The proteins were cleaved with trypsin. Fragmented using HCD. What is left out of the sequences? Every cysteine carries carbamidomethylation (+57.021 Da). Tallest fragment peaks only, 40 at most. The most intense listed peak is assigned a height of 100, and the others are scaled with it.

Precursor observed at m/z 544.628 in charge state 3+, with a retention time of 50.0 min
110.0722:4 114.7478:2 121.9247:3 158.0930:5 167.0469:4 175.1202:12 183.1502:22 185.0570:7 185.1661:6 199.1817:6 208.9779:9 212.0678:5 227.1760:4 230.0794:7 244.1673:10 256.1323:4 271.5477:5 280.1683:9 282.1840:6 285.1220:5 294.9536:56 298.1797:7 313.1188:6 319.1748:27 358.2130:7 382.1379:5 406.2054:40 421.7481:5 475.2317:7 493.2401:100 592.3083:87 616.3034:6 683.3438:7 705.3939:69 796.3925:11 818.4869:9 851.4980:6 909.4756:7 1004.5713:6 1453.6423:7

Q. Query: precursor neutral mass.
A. 1630.862 Da, found by subtracting 1.00728 from the m/z and multiplying the difference by 3.

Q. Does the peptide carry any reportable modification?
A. None.

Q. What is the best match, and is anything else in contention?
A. DNTSPISVILVSSGSR - almost certain

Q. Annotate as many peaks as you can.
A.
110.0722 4 none
114.7478 2 none
121.9247 3 none
158.0930 5 y1-NH3
167.0469 4 none
175.1202 12 y1
183.1502 22 none
185.0570 7 none
185.1661 6 none
199.1817 6 int IL-CO
208.9779 9 none
212.0678 5 b2-H2O
227.1760 4 int IL
230.0794 7 b2
244.1673 10 none
256.1323 4 none
271.5477 5 none
280.1683 9 int SPI-H2O
282.1840 6 none
285.1220 5 none
294.9536 56 none
298.1797 7 int SPI
313.1188 6 b3-H2O
319.1748 27 y3
358.2130 7 none
382.1379 5 none
406.2054 40 y4
421.7481 5 none
475.2317 7 y5-H2O
493.2401 100 y5
592.3083 87 y6
616.3034 6 none
683.3438 7 none
705.3939 69 y7
796.3925 11 b8-H2O
818.4869 9 y8
851.4980 6 none
909.4756 7 b9-H2O
1004.5713 6 y10
1453.6423 7 none

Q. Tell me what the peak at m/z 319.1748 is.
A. m/z 319.1748 is identified as y3, representing the last 3 residues (GSR), charge 1+.